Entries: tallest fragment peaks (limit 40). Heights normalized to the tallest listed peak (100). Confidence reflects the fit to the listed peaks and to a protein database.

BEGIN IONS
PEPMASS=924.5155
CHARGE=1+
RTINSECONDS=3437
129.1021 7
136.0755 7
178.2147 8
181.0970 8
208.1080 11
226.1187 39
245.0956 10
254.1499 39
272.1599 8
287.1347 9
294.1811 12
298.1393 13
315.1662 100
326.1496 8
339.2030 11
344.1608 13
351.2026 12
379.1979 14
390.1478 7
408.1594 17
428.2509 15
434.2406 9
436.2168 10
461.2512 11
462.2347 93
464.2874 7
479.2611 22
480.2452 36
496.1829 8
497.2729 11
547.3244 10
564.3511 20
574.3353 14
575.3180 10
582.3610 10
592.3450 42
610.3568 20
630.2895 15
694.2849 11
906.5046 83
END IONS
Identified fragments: b2 = 226.12, int LGT-H2O = 254.15, int LGT = 272.16, y3 = 315.17, b3 = 339.20, b4-NH3 = 379.20, y4 = 428.25, b5-H2O = 479.26, b5-NH3 = 480.25, b5 = 497.27, a6 = 582.36, b6-H2O = 592.35, b6 = 610.36, precursor-H2O = 906.50
Shortlist:
1. QPLGTLPQA (prob. 98%)
Mods: none
Monoisotopic mass: 923.5076 Da
Precursor mass error: +0.6 ppm
Share of listed intensity explained: 55%
Protein match: Poly(U)-binding-splicing factor PUF60 (PUF60, Q9UHX1)
Residues: 362-370
Organism: Homo sapiens
Order not shown by the fragments: Q1-P2, G4-T5, P7-A9

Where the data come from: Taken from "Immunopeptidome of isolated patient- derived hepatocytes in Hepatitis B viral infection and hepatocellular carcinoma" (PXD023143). Species: Homo sapiens. The sample: extract: HLA-I bound peptides (immunoprecipitation). Note that the peptides were measured with no protease digestion. Instrument: Orbitrap Fusion Lumos; fragmentation: HCD.